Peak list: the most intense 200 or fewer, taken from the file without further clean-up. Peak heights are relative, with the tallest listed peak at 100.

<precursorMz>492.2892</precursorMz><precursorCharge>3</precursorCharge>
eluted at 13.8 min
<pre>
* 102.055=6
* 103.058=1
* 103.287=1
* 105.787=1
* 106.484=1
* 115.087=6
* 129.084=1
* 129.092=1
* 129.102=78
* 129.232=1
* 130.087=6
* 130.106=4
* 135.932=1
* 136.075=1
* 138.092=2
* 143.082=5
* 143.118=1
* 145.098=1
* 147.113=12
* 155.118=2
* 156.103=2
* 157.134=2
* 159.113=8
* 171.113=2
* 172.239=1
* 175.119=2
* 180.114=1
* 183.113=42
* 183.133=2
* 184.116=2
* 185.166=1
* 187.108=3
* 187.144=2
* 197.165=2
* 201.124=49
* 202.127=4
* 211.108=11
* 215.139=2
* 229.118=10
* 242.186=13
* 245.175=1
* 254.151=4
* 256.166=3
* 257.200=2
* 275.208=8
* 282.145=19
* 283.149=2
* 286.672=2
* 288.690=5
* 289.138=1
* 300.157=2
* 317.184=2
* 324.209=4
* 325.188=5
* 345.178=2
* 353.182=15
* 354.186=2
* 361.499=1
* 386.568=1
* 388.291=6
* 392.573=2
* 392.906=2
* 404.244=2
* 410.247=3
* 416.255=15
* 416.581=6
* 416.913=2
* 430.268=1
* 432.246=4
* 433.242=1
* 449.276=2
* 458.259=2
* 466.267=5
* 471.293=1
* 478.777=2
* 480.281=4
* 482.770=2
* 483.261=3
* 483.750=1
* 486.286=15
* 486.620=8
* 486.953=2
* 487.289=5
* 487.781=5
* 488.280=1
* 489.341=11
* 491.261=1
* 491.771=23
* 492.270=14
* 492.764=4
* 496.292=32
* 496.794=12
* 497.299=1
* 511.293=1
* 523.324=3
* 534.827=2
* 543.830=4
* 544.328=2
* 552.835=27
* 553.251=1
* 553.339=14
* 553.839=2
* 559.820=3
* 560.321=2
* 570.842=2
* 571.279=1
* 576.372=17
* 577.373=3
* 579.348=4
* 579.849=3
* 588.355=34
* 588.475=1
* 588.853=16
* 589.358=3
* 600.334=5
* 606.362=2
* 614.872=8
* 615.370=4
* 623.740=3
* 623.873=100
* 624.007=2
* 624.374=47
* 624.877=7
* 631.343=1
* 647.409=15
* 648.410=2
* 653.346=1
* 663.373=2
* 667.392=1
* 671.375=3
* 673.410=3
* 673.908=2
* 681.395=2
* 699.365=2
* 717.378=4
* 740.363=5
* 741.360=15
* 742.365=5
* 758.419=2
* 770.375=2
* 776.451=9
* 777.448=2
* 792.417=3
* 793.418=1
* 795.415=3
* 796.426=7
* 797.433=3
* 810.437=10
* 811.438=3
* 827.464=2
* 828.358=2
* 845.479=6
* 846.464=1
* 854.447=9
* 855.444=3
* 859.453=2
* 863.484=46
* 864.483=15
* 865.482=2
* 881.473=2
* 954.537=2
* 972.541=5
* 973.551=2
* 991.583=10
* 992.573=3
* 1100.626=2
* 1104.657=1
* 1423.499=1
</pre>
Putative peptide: EVAALKSEASTLKK
Estimated confidence: 0.99
Mods: none | Calculated mass: 1473.8403 Da | Precursor error: +3.7 ppm | Intensity explained: 72% | Backbone bonds with an ion: 13 of 13 | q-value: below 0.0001 | From protein: Peptidyl-prolyl cis-trans isomerase (Celly_1423, F0RHY6) | Location: 28-41 | Species: Cellulophaga lytica | Neutral mass: 1473.846 Da
Annotation: {"147.113": "y1", "275.208": "y2", "388.291": "y3", "489.341": "y4", "245.175": "y4^2", "576.372": "y5", "288.690": "y5^2", "647.409": "y6", "324.209": "y6^2", "776.451": "y7", "863.484": "y8", "432.246": "y8^2", "991.583": "y9", "496.292": "y9^2", "1104.657": "y10", "552.835": "y10^2", "588.355": "y11^2", "392.573": "y11^3", "623.873": "y12^2", "673.410": "y13^2", "449.276": "y13^3", "229.118": "b2", "300.157": "b3", "129.102": "y1-H2O", "130.087": "y1-NH3", "257.200": "y2-H2O", "845.479": "y8-H2O", "846.464": "y8-NH3", "487.781": "y9-NH3^2", "543.830": "y10-H2O^2", "579.348": "y11-H2O^2", "614.872": "y12-H2O^2", "211.108": "b2-H2O", "282.145": "b3-H2O", "353.182": "b4-H2O", "466.267": "b5-H2O", "681.395": "b7-H2O", "810.437": "b8-H2O", "881.473": "b9-H2O", "102.055": "a1", "201.124": "a2", "486.286": "prec-H2O^3", "115.087": "int AA-CO", "143.082": "int AA", "143.118": "int VA-CO", "171.113": "int VA", "187.144": "int TL-CO", "215.139": "int TL", "242.186": "int LK", "256.166": "int AAL", "345.178": "int KSE", "430.268": "int STLK", "458.259": "int LKSE", "103.058": "a1 iso1", "130.106": "y1-H2O iso1", "202.127": "a2 iso1", "283.149": "b3-H2O iso1", "354.186": "b4-H2O iso1", "392.906": "y11^3 iso1", "486.620": "prec-H2O^3 iso1", "486.953": "prec-H2O^3 iso2", "488.280": "y9-NH3^2 iso1", "496.794": "y9^2 iso1", "497.299": "y9^2 iso2", "544.328": "y10-H2O^2 iso1", "553.339": "y10^2 iso1", "553.839": "y10^2 iso2", "577.373": "y5 iso1", "579.849": "y11-H2O^2 iso1", "588.853": "y11^2 iso1", "589.358": "y11^2 iso2", "615.370": "y12-H2O^2 iso1", "624.374": "y12^2 iso1", "624.877": "y12^2 iso2", "648.410": "y6 iso1", "673.908": "y13^2 iso1", "777.448": "y7 iso1", "811.438": "b8-H2O iso1", "864.483": "y8 iso1", "865.482": "y8 iso2"}

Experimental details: Species listed for the study: Cellulophaga lytica and Pseudosulfitobacter pseudonitzschiae. Sample conditions: material: cells from agar colonies; medium: RMAR agar (1.2% agar). Proteolytic enzyme: trypsin. Tandem mass spectra were obtained on Orbitrap Exploris 480 by means of HCD fragmentation.